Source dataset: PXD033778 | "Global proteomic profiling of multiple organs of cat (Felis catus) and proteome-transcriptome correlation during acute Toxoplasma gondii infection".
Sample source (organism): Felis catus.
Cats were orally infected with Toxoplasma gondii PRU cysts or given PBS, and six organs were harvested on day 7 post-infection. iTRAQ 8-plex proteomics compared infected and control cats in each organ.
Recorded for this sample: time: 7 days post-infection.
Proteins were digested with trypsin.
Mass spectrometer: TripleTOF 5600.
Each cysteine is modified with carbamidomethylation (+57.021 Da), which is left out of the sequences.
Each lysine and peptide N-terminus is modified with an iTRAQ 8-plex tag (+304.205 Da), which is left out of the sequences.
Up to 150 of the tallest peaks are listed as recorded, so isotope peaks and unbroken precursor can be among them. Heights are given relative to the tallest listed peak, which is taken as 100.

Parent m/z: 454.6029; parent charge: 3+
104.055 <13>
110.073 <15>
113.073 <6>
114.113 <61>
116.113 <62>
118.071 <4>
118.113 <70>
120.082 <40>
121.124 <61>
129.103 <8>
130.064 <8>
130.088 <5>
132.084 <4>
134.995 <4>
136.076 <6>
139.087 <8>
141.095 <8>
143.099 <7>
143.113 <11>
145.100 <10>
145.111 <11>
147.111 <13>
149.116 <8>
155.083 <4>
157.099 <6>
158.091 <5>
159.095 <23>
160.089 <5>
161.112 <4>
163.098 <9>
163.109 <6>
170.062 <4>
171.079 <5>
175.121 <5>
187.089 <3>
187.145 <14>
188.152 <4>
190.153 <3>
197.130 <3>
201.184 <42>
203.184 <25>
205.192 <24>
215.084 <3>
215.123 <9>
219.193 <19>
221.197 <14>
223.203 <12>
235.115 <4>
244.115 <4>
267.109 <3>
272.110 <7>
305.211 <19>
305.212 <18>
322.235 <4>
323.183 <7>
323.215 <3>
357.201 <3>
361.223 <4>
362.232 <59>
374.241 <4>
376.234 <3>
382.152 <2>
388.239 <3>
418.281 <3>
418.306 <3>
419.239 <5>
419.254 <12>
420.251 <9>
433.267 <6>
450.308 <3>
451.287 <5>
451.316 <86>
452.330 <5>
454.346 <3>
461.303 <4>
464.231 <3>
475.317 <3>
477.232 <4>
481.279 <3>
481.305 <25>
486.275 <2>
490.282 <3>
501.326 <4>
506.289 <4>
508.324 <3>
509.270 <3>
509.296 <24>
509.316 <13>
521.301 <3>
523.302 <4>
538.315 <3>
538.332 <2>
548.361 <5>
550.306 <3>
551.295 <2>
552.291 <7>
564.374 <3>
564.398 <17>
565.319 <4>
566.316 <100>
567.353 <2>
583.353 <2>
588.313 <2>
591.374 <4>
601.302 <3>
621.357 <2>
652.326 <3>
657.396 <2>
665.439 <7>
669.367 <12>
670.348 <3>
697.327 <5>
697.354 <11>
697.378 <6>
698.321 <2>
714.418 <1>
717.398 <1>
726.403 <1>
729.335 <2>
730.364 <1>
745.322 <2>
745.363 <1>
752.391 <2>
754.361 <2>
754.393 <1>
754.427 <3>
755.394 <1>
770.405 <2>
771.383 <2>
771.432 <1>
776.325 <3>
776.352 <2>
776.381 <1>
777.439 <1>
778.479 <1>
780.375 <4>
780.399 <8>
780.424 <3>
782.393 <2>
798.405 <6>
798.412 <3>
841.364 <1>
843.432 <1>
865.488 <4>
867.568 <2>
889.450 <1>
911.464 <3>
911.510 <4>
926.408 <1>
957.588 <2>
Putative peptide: GFGMTLK
How sure: 99%
Also possible: none close
Mods: only the fixed ones
Elemental formula: C48[13C]14H104N14[15N]2O15S
Theoretical neutral mass: 1360.7998 Da
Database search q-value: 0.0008
Protein: Cap-specific mRNA (nucleoside-2'-O-)-methyltransferase 1 (CMTR1, A0ABI7YKI2)
Residues: 301-307
Organism: Felis catus
Residues whose order the peaks leave open: none
Annotation:
m/z 104.055: immonium M
m/z 114.113: tag reporter
m/z 116.113: tag reporter
m/z 118.113: tag reporter
m/z 305.211: cleaved tag
m/z 362.232: b1
m/z 451.316: y1
m/z 481.305: a2
m/z 509.296: b2
m/z 538.332: a3
m/z 564.398: y2
m/z 566.316: b3
m/z 665.439: y3
m/z 669.367: a4
m/z 697.354: b4
m/z 770.405: a5
m/z 778.479: y4-H2O
m/z 780.399: b5-H2O
m/z 798.405: b5
m/z 911.510: b6